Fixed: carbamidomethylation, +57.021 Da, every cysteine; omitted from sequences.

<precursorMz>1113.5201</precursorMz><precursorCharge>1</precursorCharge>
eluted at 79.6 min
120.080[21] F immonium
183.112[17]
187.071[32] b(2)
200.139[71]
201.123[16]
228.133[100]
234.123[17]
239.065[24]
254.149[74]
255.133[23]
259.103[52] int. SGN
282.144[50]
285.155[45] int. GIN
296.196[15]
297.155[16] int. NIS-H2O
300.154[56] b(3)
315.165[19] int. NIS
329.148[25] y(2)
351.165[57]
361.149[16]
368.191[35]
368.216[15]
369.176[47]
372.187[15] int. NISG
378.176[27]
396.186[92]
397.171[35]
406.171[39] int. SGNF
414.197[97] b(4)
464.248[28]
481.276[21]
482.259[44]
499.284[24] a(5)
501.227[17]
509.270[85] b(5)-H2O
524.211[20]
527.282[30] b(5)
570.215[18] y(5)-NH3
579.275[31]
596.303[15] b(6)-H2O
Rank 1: EGINISGNFY
Probability correct: 99%
Modifications: none
Calculated monoisotopic mass: 1112.5138 Da
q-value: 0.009
Source protein: Large ribosomal subunit protein uL13 (RPL13A, P40429)
Precursor neutral mass: 1112.513 Da
Residues the ladder does not order: E1-G2, S6-N8, F9-Y10

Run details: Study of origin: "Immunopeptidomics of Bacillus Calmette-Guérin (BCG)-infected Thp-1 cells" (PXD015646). The sample: organism: Homo sapiens infected with Mycobacterium bovis BCG; strain: THP-1; material: macrophage-like cells (PMA-differentiated); treatment: infection with BCG-GFP; extract: HLA class I-bound peptides (W6/32 immunoprecipitation); fraction: pooled even HPLC fractions. The peptides were analyzed without enzymatic digestion. The instrument was Orbitrap Fusion Lumos.